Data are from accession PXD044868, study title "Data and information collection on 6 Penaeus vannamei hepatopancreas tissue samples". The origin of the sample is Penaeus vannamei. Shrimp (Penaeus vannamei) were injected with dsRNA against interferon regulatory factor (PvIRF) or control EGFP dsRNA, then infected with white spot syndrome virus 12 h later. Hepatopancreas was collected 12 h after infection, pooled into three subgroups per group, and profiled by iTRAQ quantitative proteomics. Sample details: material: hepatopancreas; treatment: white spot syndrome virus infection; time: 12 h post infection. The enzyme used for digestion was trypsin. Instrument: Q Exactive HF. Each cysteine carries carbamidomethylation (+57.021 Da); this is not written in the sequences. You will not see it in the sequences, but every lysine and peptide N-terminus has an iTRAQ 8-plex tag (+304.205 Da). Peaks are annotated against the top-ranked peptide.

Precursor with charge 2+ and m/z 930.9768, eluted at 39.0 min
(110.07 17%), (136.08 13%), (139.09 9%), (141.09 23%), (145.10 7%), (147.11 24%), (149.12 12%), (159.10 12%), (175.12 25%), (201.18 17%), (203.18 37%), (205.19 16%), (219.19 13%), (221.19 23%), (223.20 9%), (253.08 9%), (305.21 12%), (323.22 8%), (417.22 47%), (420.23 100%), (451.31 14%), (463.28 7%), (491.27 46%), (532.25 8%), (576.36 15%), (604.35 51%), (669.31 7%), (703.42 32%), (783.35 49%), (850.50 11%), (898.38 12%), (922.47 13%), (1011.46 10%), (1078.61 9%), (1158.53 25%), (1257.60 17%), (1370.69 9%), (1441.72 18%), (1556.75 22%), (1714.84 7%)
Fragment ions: 175.12 [y1], 417.22 [y3], 532.25 [y4], 669.31 [y5], 783.35 [y6], 898.38 [y7], 1011.46 [y8], 1158.53 [y9], 1257.60 [y10], 1370.69 [y11], 1441.72 [y12], 491.27 [b2], 604.35 [b3], 703.42 [b4], 850.50 [b5], 1078.61 [b7], 463.28 [a2], 576.36 [a3], 922.47 [p-NH3^2], 110.07 [immonium H]
Top hit: DALVFIDNHDNQR
Confidence: 0.99
Chemical formula: C73[13C]7H125N24[15N]O26
Theoretical neutral mass: 1859.9433 Da
Share of listed intensity explained: 53%
Cleavages seen: 11 of 12
Precursor neutral mass: 1859.939 Da
Cleavage: one end was not made by the enzyme